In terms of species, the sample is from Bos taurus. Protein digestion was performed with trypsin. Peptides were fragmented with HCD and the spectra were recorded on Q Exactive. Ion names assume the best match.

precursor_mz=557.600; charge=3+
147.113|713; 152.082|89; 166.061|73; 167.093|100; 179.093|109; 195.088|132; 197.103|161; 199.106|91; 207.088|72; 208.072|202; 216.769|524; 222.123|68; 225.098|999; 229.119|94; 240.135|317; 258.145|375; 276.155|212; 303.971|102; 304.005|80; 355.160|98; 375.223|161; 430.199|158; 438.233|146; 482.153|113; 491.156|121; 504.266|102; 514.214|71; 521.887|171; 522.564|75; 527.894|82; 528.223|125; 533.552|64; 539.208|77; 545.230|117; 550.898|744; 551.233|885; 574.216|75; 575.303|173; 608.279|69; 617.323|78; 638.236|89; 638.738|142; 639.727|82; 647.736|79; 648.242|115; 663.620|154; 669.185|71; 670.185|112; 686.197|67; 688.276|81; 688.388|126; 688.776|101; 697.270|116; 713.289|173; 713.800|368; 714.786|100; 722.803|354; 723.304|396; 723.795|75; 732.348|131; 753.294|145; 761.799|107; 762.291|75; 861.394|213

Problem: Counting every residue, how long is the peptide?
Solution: Residues: 14.

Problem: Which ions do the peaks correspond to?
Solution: y_1 at 147.113, b_2-18 at 240.135, b_2 at 258.145, y_2 at 276.155, int PEQ at 355.160, y_3 at 375.223, b_4-18 at 438.233, y_9-17^2 at 551.233, y_10^2 at 608.279, y_5 at 617.323, y_6 at 732.348, y_7 at 861.394

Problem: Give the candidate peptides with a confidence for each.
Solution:
- EKPTPEQEDNQVEK (99%)

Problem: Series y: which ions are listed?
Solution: y1, y2, y3, y5, y6, y7 and y10.

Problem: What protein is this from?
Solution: ATP-dependent RNA helicase (DDX24, A6H7B6), residues 346 to 359.

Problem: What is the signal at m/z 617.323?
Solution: The signal at m/z 617.323 corresponds to y_5, namely the last 5 residues (NQVEK), charge 1+.